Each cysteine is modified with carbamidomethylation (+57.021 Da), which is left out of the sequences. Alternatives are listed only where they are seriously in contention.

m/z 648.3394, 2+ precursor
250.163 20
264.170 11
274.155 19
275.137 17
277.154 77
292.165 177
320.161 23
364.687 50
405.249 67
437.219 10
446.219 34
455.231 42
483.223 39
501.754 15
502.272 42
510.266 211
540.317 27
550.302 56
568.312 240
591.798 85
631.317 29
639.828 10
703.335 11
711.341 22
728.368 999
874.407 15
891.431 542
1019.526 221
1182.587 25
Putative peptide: IYKYPENNVR [very high, 99%]
Modified residues: none
Molecular formula: C59H90N16O17
Matched intensity: 96%
Bond coverage: 6 of 9
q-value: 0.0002
Protein's organism: Myxococcus xanthus
Measured neutral mass: 1294.664 Da
Order taken from the database: N7-R10
Fragment ions: [(264.170, "internal YK-CO"), (277.154, "b2"), (292.165, "internal YK"), (364.687, "y6^2"), (405.249, "b3"), (437.219, "y7-H2O^2"), (446.219, "y7^2"), (455.231, "internal YKY"), (501.754, "y8-NH3^2"), (502.272, "y4"), (510.266, "y8^2"), (540.317, "a4"), (550.302, "b4-H2O"), (568.312, "b4"), (591.798, "y9^2"), (631.317, "y5"), (639.828, "precursor-NH3^2"), (711.341, "y6-NH3"), (728.368, "y6"), (874.407, "y7-NH3"), (891.431, "y7"), (1019.526, "y8"), (1182.587, "y9")]

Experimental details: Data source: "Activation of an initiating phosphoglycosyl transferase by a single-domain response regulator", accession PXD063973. The material is from Myxococcus xanthus DK 1622. The sample: strain: DK1622 background; material: cells. Digestion: trypsin. MS/MS on Orbitrap Exploris 480, fragmentation by HCD.